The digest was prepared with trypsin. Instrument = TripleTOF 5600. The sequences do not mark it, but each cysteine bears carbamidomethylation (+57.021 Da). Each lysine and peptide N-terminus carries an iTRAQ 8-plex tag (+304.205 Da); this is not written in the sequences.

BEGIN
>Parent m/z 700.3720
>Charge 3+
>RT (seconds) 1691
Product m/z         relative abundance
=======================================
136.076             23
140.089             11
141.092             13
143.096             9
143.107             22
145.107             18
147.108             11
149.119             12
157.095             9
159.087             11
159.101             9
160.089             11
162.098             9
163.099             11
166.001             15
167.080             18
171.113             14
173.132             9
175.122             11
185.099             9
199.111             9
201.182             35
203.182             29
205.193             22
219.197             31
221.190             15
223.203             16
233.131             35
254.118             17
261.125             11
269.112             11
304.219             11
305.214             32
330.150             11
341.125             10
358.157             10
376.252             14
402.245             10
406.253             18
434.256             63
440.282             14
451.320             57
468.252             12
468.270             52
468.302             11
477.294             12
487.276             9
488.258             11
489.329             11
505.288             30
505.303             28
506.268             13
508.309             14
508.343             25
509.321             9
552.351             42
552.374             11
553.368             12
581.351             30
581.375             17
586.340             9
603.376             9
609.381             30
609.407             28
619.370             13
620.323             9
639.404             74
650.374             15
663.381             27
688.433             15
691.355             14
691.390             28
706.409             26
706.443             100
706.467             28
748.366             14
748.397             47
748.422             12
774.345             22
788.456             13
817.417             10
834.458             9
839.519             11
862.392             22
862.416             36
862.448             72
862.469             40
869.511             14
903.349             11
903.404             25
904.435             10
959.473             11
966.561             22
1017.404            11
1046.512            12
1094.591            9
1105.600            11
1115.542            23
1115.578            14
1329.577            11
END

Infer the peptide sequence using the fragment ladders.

Taking the precursor at m/z 700.3720 with its charge of 3+, we get a neutral mass of 2098.094 Da.

y ladder as read from the C-terminus, with water plus a proton (19.018) as the base:
y1 451.320: +432.302 = K(+304.21)
y2 508.343: +57.023 = G
y3 609.381: +101.038 = T
y4 706.443: +97.062 = P
y5 869.511: +163.068 = Y
y6 966.561: +97.050 = P
End of the y ladder to MH+: 1132.54 = unidentified residues

b-ion series, N-terminus onward, starting at 1.007 (a proton):
b1 434.256: +433.249 = E with the terminal +304.21
b2 505.288: +71.032 = A
b4 748.397: +243.109 = possibly G + W (order not shown)
b5 862.448: +114.051 = N

Given the precursor mass, the b ion at 862.448 and the y ion at 966.561 break bonds that are 271.10 apart: unidentified residues

These steps get as far as EA[243.109 Da]N[271.10 Da]PYPTGK, leaving the gaps open.

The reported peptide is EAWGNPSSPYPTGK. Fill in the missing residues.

WG accounts for the 243.109 gap (calc. 243.101).
PSS accounts for the 271.10 gap (calc. 271.117).
Total: 2098.094 Da calculated, 2098.094 Da from the precursor.

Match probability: 99%
Labelled peaks: 136.076 [immonium Y], 305.214 [tag ion], 406.253 [a1], 434.256 [b1], 451.320 [y1], 477.294 [a2], 487.276 [b2-H2O], 505.288 [b2], 508.343 [y2], 609.381 [y3], 663.381 [a3], 688.433 [y4-H2O], 706.443 [y4], 748.397 [b4], 862.448 [b5], 869.511 [y5], 959.473 [b6], 966.561 [y6], 1046.512 [b7], 1115.542 [b8-H2O]